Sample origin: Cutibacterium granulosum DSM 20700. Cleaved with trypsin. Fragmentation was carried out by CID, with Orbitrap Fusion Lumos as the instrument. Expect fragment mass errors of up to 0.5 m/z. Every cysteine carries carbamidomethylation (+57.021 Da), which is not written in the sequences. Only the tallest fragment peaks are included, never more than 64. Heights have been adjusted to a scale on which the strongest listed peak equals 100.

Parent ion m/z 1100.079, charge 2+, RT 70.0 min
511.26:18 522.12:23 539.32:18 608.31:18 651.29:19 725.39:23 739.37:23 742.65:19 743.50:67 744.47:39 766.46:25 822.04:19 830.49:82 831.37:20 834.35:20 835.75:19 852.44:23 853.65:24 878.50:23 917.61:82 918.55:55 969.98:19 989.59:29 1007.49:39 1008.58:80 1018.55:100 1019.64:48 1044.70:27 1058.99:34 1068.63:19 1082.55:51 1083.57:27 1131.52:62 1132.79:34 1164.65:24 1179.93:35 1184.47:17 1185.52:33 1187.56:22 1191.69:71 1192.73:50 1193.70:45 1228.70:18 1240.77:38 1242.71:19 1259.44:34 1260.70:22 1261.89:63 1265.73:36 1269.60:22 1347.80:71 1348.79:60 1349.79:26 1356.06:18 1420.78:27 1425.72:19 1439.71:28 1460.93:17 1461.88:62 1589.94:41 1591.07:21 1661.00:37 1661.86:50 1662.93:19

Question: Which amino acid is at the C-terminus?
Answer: Lysine, written K.

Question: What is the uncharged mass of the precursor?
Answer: In daltons, 2198.143, from (m/z − 1.00728) × 2.

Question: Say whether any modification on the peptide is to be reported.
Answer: None to report.

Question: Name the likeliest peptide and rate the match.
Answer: VPDNLAELSELTSSPDASIIK
Match confidence: very strong

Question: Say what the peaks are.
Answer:
- y10, 1018.55
- y9, 917.61
- y8, 830.49
- y13, 1347.80
- y7, 743.50
- y11, 1131.52
- y13 isotope, 1348.79
- y9 isotope, 918.55
- y10 isotope, 1019.64
- y15, 1589.94
- y7 isotope, 744.47
- y16, 1661.00
- b12-NH3, 1265.73
- b14-NH3, 1439.71
- b11-NH3, 1164.65
- b8, 852.44
- b7, 739.37
- y12, 1260.70
- y15 isotope, 1591.07
- y8 isotope, 831.37
- y12-H2O, 1242.71
- b10, 1068.63
- y16-H2O++, 822.04
- b5, 539.32
- y14, 1460.93

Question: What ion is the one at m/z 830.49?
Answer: It is y8 at m/z 830.49: the last 8 residues (SPDASIIK), charge 1+.

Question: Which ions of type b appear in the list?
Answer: b5, b7, b8 and b10.

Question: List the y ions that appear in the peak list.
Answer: y7, y8, y9, y10, y11, y12, y13, y14, y15 and y16.

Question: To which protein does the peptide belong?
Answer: Isocitrate dehydrogenase [NADP] (H641_08677, U1EUH2), residues 60 to 80.